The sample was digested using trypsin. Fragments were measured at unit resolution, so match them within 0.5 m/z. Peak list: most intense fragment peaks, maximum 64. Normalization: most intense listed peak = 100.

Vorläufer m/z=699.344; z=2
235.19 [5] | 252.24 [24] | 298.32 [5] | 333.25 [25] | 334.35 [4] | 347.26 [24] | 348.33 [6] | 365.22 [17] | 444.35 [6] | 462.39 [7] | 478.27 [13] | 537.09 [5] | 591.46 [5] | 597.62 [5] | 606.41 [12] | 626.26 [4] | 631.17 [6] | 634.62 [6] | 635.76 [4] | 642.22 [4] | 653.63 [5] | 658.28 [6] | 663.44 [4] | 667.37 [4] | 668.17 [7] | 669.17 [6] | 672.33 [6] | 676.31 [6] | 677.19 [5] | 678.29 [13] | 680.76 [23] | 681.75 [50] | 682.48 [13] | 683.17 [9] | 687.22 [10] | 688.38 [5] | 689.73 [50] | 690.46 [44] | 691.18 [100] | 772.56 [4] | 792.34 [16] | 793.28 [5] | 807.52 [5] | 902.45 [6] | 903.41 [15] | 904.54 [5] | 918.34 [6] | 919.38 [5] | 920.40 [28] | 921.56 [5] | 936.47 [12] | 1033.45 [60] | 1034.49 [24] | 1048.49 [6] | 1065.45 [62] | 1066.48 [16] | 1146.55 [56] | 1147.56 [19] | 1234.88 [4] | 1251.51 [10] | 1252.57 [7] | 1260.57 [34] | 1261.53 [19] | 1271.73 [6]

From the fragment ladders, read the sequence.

The precursor has m/z 699.344 and charge 2+, which gives a neutral mass of 1396.673 Da.

y ions, from the C-terminus, starting at water plus a proton (19.018):
y2 333.25: +314.23 = a gap (could be K/Q + W, in either order)
y 678.29: +345.04 = a stretch of undetermined residues
y 792.34: +114.05 = N
y 920.40: +128.06 = K/Q
y 1033.45: +113.05 = L/I
y 1146.55: +113.10 = L/I
y 1260.57: +114.02 = N
Whole peptide (MH+) minus the last y ion: 137.11 = H

b ladder as read from the N-terminus, with a proton (1.007) as the base:
b2 252.24: +251.23 = a gap (could be H + N, in either order)
b3 365.22: +112.98 = L/I
b4 478.27: +113.05 = L/I
b5 606.41: +128.14 = K/Q
b7 807.52: +201.11 = a gap (could be N + S, in either order)
b8 936.47: +128.95 = E
b9 1065.45: +128.98 = E
b10 1251.51: +186.06 = W
Interval from the last b ion to the full peptide (MH+ less H2O): 128.16 = K/Q

The complement of y 678.29 lies 87.12 from b 807.52: S

Peptide: HNIIQNSEEWK | calculated mass: 1396.674 Da. Caveat: nothing in these steps tells L from I or K from Q.

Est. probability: 0.99
Assignments: 235.19 -> b2-NH3, 252.24 -> b2, 333.25 -> y2, 347.26 -> b3-H2O, 365.22 -> b3, 478.27 -> b4, 606.41 -> b5, 678.29 -> y5, 690.46 -> prec-H2O++, 691.18 -> prec-NH3++, 792.34 -> y6, 793.28 -> y6 isotope, 807.52 -> b7, 902.45 -> y7-H2O, 903.41 -> y7-NH3, 904.54 -> y7-NH3 isotope, 918.34 -> b8-H2O, 920.40 -> y7, 921.56 -> y7 isotope, 936.47 -> b8, 1033.45 -> y8, 1034.49 -> y8 isotope, 1048.49 -> b9-NH3, 1065.45 -> b9, 1066.48 -> b9 isotope, 1146.55 -> y9, 1147.56 -> y9 isotope, 1251.51 -> b10, 1252.57 -> b10 isotope, 1260.57 -> y10, 1261.53 -> y10 isotope